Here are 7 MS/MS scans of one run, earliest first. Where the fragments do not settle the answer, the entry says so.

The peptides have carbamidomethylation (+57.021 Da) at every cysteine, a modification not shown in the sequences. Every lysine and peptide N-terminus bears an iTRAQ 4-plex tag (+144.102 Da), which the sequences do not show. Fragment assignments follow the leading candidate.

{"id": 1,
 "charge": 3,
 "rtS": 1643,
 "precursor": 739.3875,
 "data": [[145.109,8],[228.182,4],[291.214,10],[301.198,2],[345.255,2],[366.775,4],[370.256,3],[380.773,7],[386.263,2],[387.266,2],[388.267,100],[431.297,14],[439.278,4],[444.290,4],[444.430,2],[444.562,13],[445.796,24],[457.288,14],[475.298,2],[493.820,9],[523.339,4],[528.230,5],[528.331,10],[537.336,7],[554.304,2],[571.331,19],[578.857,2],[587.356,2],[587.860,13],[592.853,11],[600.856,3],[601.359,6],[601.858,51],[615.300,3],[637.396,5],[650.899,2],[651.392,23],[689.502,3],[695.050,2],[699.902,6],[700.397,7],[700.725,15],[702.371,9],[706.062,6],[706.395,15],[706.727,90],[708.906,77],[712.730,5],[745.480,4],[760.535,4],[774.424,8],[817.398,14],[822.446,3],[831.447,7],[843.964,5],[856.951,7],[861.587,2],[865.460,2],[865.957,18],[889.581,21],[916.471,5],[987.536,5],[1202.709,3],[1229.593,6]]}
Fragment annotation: 291.214 y1; 388.267 y2; 689.502 b2; 345.255 b2(2+); 760.535 b3; 380.773 b3(2+); 889.581 b4; 493.820 b5(2+); 537.336 b6(2+); 1202.709 b7; 601.858 b7(2+); 651.392 b8(2+); 708.906 b9(2+); 774.424 b10(2+); 831.447 b11(2+); 370.256 y2-H2O; 457.288 y3-H3PO4; 571.331 y4-H3PO4; 702.371 y5-H3PO4; 817.398 y6-H3PO4; 916.471 y7-H3PO4; 1229.593 y10-H3PO4; 615.300 y10-H3PO4(2+); 528.331 b6-H2O(2+); 592.853 b7-H2O(2+); 699.902 b9-H2O(2+); 700.397 b9-NH3(2+); 822.446 b11-H2O(2+); 865.957 b12-H3PO4(2+); 861.587 a4; 706.727 parent-H3PO4(3+); 528.230 int. PSEVD; 145.109 tag ion
ID: KKAEPSEVDMNS[Phospho]PK
Certainty: almost certain
Formula: C81[13C]12H159N22[15N]4O31PS | Monoisotopic mass: 2215.1407 Da | Bonds covered: 12 of 13 | Organism: Homo sapiens

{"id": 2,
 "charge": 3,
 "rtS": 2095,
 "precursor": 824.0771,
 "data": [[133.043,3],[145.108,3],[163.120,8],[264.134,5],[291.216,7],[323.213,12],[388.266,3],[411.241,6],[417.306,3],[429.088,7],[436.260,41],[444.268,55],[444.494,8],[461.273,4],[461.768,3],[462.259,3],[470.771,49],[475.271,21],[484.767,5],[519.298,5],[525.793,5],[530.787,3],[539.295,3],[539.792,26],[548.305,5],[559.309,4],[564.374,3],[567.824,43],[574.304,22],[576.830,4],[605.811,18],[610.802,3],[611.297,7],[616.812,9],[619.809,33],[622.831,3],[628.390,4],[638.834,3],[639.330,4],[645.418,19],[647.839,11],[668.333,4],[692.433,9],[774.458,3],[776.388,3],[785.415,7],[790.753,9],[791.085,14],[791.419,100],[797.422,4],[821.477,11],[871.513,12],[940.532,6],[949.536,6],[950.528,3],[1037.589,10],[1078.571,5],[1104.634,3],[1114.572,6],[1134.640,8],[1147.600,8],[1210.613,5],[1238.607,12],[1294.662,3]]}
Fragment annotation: 291.216 y1; 645.418 y4; 323.213 y4(2+); 774.458 y5; 871.513 y6; 436.260 y6(2+); 616.812 y9(2+); 417.306 b1; 564.374 b2; 692.433 b3; 821.477 b4; 411.241 b4(2+); 949.536 b5; 475.271 b5(2+); 1078.571 b6; 539.792 b6(2+); 1238.607 b7; 619.809 b7(2+); 668.333 b8(2+); 628.390 y4-NH3; 940.532 y7-H3PO4; 470.771 y7-H3PO4(2+); 1037.589 y8-H3PO4; 519.298 y8-H3PO4(2+); 1134.640 y9-H3PO4; 567.824 y9-H3PO4(2+); 1294.662 y10-H3PO4; 647.839 y10-H3PO4(2+); 776.388 y12-H3PO4(2+); 530.787 b6-H2O(2+); 610.802 b7-H2O(2+); 611.297 b7-NH3(2+); 1210.613 a7; 791.419 parent-H3PO4(3+); 133.043 immonium C(cam); 145.108 tag ion; 950.528 b5 iso1
ID: KFQEQECPPS[Phospho]PEPTRK
Certainty: almost certain
Formula: C96[13C]9H169N27[15N]3O34PS | Monoisotopic mass: 2469.2089 Da | Bonds covered: 12 of 15 | Organism: Homo sapiens

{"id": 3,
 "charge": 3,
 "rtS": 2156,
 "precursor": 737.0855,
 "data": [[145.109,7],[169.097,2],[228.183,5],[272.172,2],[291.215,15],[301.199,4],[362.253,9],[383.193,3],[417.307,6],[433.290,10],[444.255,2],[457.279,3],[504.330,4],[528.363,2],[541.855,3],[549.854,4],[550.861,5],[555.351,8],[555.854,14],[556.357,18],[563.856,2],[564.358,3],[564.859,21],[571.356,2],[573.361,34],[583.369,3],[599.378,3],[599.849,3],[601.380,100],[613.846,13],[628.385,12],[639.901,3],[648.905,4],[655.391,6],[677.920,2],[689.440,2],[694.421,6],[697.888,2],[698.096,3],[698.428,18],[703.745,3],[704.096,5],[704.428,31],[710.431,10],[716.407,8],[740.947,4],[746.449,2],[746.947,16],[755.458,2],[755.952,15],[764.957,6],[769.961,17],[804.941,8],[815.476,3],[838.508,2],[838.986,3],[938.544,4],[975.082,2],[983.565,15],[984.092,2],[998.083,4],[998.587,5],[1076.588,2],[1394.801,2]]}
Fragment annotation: 291.215 y1; 362.253 y2; 433.290 y3; 601.380 y5; 716.407 y6; 815.476 y7; 983.565 y9; 628.385 y10(2+); 677.920 y11(2+); 769.961 y13(2+); 417.307 b1; 613.846 b7(2+); 697.888 b9(2+); 804.941 b11(2+); 573.361 b3-H3PO4; 564.859 b7-H3PO4(2+); 648.905 b9-H3PO4(2+); 755.952 b11-H3PO4(2+); 704.428 parent-H3PO4(3+); 169.097 int. PA; 383.193 int. PAVD; 556.357 int. PSVK; 145.109 tag ion
ID: KSS[Phospho]PSVKPAVDPAAAK
Certainty: highly likely
Could also be: KS[Phospho]SPSVKPAVDPAAAK, less likely
Too few site-determining ions to place the modification firmly.
Formula: C84[13C]12H166N23[15N]4O29P | Monoisotopic mass: 2208.2366 Da | Bonds covered: 11 of 15 | Organism: Homo sapiens

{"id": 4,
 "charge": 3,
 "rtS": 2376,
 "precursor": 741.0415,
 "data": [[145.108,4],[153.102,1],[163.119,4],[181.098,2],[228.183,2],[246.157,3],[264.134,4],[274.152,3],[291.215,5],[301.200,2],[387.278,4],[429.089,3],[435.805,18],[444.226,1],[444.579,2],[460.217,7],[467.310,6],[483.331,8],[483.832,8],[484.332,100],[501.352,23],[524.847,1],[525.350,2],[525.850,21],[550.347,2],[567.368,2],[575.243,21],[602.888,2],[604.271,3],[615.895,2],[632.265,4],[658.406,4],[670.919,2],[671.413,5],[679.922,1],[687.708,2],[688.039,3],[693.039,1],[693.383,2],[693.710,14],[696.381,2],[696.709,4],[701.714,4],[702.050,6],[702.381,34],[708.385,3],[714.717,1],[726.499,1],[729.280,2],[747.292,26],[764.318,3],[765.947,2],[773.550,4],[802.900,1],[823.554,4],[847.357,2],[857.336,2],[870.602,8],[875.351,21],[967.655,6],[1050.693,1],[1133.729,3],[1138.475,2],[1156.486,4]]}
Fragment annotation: 291.215 y1; 501.352 y3; 773.550 y4; 387.278 y4(2+); 870.602 y5; 435.805 y5(2+); 967.655 y6; 484.332 y6(2+); 274.152 b1; 460.217 b3; 575.243 b4; 632.265 b5; 747.292 b6; 875.351 b7; 1050.693 y7-H3PO4; 525.850 y7-H3PO4(2+); 729.280 b6-H2O; 857.336 b7-H2O; 1156.486 b10-H3PO4; 246.157 a1; 604.271 a5; 847.357 a7; 708.385 parent-H3PO4(3+); 467.310 int. PPK; 145.108 tag ion
ID: EGEDGDQPTT[Phospho]PPKPLK
Certainty: highly likely
Formula: C85[13C]9H154N22[15N]3O34P | Monoisotopic mass: 2220.1041 Da | Bonds covered: 11 of 15 | Organism: Homo sapiens

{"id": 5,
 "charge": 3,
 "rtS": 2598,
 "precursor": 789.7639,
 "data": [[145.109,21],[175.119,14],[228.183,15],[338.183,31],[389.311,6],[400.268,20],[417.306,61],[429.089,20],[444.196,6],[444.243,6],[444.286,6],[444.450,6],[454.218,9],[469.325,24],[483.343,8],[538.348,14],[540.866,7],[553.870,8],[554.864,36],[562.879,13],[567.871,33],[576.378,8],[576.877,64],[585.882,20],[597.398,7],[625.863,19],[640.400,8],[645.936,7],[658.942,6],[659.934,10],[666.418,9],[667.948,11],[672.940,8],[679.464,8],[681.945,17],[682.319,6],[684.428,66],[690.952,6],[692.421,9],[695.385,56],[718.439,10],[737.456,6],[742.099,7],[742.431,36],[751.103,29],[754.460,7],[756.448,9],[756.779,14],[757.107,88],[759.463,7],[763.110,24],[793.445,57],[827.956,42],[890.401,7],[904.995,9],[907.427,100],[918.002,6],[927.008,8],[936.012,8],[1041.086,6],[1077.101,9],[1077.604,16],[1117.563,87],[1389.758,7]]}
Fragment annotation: 175.119 y1; 338.183 y2; 682.319 y5; 907.427 y7; 454.218 y7(2+); 1117.563 y9; 1389.758 y10; 695.385 y10(2+); 793.445 y12(2+); 417.306 b1; 625.863 b7(2+); 890.401 y7-NH3; 827.956 y13-H3PO4(2+); 927.008 y15-H3PO4(2+); 597.398 b3-H2O; 684.428 b4-H3PO4; 576.877 b7-H3PO4(2+); 681.945 b9-H3PO4(2+); 389.311 a1; 757.107 parent-H3PO4(3+); 469.325 int. PVK; 483.343 int. KPI; 679.464 int. PVKPI; 145.109 tag ion
ID: KPTS[Phospho]PVKPIPQNTEYR
Certainty: almost certain
Formula: C95[13C]9H172N26[15N]3O31P | Monoisotopic mass: 2366.2725 Da | Bonds covered: 8 of 15 | Organism: Homo sapiens

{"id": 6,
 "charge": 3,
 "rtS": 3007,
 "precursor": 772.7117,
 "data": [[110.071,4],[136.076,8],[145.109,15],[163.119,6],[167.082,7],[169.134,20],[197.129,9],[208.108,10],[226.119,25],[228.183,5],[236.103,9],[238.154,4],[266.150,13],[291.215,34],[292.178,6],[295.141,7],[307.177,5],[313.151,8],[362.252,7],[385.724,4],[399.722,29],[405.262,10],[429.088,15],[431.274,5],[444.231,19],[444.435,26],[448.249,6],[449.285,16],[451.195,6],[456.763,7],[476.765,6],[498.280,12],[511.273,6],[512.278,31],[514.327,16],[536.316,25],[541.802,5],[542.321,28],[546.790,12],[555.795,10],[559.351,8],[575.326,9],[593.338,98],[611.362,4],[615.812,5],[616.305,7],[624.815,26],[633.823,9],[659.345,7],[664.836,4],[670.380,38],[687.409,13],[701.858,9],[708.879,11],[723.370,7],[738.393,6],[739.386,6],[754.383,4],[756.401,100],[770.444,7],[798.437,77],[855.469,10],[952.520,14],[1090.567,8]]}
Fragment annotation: 291.215 y1; 362.252 y2; 449.285 y3; 536.316 y4; 593.338 y5; 756.401 y6; 855.469 y7; 952.520 y8; 476.765 y8(2+); 292.178 b1; 405.262 b2; 542.321 b3; 670.380 b4; 798.437 b5; 399.722 b5(2+); 448.249 b6(2+); 512.278 b7(2+); 555.795 b8(2+); 431.274 y3-H2O; 575.326 y5-H2O; 738.393 y6-H2O; 511.273 y9-H3PO4(2+); 546.790 b8-H2O(2+); 633.823 b10-H3PO4(2+); 514.327 a3; 770.444 a5; 169.134 int. PV-CO; 197.129 int. PV; 226.119 int. QP; 295.141 int. PQS-H2O; 313.151 int. PQS; 110.071 immonium H; 136.076 immonium Y; 145.109 tag ion
ID: FIHQQPQSSS[Phospho]PVYGSSAK
Certainty: more likely than not
Could also be: FIHQQPQS[Phospho]SSPVYGSSAK, less likely; FIHQQPQSS[Phospho]SPVYGSSAK, less likely
Too few site-determining ions to place the modification firmly.
Organism: Homo sapiens

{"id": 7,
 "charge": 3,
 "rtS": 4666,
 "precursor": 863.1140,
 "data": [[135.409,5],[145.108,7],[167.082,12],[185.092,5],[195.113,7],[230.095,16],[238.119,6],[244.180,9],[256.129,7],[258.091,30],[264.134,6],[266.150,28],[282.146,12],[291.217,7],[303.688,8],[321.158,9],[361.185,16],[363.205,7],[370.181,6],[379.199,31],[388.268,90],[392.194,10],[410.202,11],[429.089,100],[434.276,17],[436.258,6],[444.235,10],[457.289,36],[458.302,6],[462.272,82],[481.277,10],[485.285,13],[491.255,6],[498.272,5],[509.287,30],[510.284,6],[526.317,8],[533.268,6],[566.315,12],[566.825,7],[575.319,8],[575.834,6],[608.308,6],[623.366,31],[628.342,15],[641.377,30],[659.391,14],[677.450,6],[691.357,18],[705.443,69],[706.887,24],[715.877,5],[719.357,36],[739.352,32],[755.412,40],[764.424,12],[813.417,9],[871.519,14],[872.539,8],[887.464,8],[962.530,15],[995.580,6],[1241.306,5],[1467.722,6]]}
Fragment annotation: 291.217 y1; 388.268 y2; 739.352 y5; 370.181 y5(2+); 813.417 y15(2+); 244.180 b1; 705.443 b6; 962.530 b8; 457.289 y3-H3PO4; 641.377 y5-H3PO4; 995.580 y9-H3PO4; 575.319 y11-H3PO4(2+); 764.424 y15-H3PO4(2+); 677.450 a6; 238.119 int. PSA-H2O; 256.129 int. PSA; 264.134 int. PPS-H2O; 266.150 int. PPA; 282.146 int. PPS; 363.205 int. PPAP; 379.199 int. PPPS; 410.202 int. PGPSA; 462.272 int. PPAPV; 533.268 int. PPPSPG; 145.108 tag ion
ID: VPPAPVPCPPPSPGPSAVPSS[Phospho]PK
Certainty: highly likely
Formula: C109[13C]6H184N27[15N]2O34PS | Monoisotopic mass: 2586.3161 Da | Bonds covered: 6 of 22 | Organism: Homo sapiens

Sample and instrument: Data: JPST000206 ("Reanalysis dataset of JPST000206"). Species of origin: Homo sapiens. Quantitative phosphoproteomics comparing a metastatic clone of the colorectal cancer cell line HCT116 with its non-metastatic parent clone. Conditions of this sample: strain: HCT116; material: cells; extract: IMAC phosphopeptide enrichment; itraq mix: metastatic clone (116, 117) and non-metastatic parent clone (114, 115). Enzymatic digestion was performed using trypsin. Acquisition was done on LTQ Orbitrap Velos.